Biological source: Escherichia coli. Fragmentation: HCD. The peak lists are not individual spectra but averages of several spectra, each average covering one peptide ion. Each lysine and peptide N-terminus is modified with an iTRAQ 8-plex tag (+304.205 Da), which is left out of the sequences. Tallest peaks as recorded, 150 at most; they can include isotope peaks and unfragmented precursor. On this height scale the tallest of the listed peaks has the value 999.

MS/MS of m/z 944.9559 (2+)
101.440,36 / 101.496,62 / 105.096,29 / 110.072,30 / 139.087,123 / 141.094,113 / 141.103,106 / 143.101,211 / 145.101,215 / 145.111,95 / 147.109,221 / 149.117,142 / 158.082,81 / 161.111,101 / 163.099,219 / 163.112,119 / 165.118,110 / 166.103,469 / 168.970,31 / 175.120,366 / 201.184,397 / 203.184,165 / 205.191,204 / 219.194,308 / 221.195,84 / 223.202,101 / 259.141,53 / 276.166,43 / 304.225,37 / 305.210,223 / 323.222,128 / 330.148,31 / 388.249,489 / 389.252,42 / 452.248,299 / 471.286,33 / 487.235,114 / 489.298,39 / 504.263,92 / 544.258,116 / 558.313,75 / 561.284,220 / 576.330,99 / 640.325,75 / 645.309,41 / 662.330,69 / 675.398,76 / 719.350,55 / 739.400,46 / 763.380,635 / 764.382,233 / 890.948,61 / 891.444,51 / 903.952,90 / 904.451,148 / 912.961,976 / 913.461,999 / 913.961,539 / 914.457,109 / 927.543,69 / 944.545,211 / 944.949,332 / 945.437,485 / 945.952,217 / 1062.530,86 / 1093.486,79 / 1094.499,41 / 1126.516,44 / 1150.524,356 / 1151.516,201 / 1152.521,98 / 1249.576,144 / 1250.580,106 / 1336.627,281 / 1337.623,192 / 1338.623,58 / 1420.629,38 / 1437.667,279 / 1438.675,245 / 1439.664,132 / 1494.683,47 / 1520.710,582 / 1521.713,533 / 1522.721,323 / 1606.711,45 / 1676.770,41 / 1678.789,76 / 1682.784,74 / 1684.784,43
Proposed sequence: M(ox)TSVGSQDTTGPMTR (0.99)
Mods: oxidation on M1; Elemental formula: C68[13C]7H129N22[15N]O29S2; Calculated monoisotopic mass: 1887.8973 Da; Intensity explained: 56%; Cleavages seen: 11 of 14; Source protein: Aconitate hydratase B (acnB, P36683); Residues: 408-422; Order taken from the database: S6-D8, P12-M13
Fragment matches: 913.461 -> precursor-CH4SO++ M+1, 912.961 -> precursor-CH4SO++, 763.380 -> y7+, 913.961 -> precursor-CH4SO++ M+2, 945.437 -> precursor++ M+1, 175.120 -> y1+, 1150.524 -> y11+, 944.949 -> precursor++, 452.248 -> b1+, 1336.627 -> y13+, 1437.667 -> y14+, 1438.675 -> y14+ M+1, 764.382 -> y7+ M+1, 305.210 -> cleaved tag, 561.284 -> y5+, 945.952 -> precursor++ M+2, 1151.516 -> y11+ M+1, 1337.623 -> y13+ M+1, 1249.576 -> y12+, 1439.664 -> y14+ M+2, 544.258 -> y5-NH3+, 487.235 -> y4-NH3+, 914.457 -> precursor-CH4SO++ M+3, 1250.580 -> y12+ M+1, 576.330 -> b3-CH4SO+, 1152.521 -> y11+ M+2, 504.263 -> y4+, 1062.530 -> b8-CH4SO+, 1093.486 -> y10+, 675.398 -> b4-CH4SO+, 640.325 -> b3+, 662.330 -> y6+, 1338.623 -> y13+ M+2, 719.350 -> y14++, 259.141 -> y2-NH3+, 739.400 -> b4+, 1126.516 -> b8+, 276.166 -> y2+, 645.309 -> y6-NH3+, 1094.499 -> y10+ M+1, 489.298 -> b2-CH4SO+, 1420.629 -> y14-NH3+, 330.148 -> PMT internal